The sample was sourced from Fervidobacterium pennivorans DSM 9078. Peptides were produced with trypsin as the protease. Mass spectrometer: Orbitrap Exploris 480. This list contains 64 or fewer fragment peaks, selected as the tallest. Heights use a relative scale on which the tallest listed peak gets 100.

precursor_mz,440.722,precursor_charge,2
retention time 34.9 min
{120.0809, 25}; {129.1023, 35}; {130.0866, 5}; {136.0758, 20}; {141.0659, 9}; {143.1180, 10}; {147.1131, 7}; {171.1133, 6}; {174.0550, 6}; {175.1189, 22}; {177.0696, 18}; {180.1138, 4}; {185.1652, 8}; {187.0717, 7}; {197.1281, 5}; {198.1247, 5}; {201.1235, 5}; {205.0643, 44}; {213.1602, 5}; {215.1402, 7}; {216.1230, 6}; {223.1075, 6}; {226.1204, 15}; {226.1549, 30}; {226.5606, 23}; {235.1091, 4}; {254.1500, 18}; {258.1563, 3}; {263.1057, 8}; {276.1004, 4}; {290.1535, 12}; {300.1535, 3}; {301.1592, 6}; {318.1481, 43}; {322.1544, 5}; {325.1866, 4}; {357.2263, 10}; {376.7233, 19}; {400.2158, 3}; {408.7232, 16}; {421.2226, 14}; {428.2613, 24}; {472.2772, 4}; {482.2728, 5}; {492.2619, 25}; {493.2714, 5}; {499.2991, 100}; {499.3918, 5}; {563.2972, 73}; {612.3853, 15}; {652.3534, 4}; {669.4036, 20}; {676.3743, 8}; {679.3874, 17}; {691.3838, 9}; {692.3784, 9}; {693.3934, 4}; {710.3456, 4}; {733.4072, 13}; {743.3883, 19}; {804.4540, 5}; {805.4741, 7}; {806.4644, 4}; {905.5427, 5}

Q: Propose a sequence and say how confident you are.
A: M[Oxidation]GIAAVM[Oxidation]R (99%)

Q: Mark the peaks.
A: y1 175.1189, y2 322.1544, y3 421.2226, y4 492.2619, y5 563.2972, y7 733.4072, b2 205.0643, b3 318.1481, y2-CH4SO 258.1563, y3-CH4SO 357.2263, y4-CH4SO 428.2613, y5-CH4SO 499.2991, y6-CH4SO 612.3853, y7-CH4SO 669.4036, b2-CH4SO 141.0659, b3-CH4SO 254.1500, b4-CH4SO 325.1866, a2 177.0696, a3 290.1535, prec-CH4SO(2+) 408.7232

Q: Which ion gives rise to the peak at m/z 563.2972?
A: mz=563.2972; ion=y5; description=the last 5 residues (AAVMR), charge 1+

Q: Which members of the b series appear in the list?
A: b2 and b3.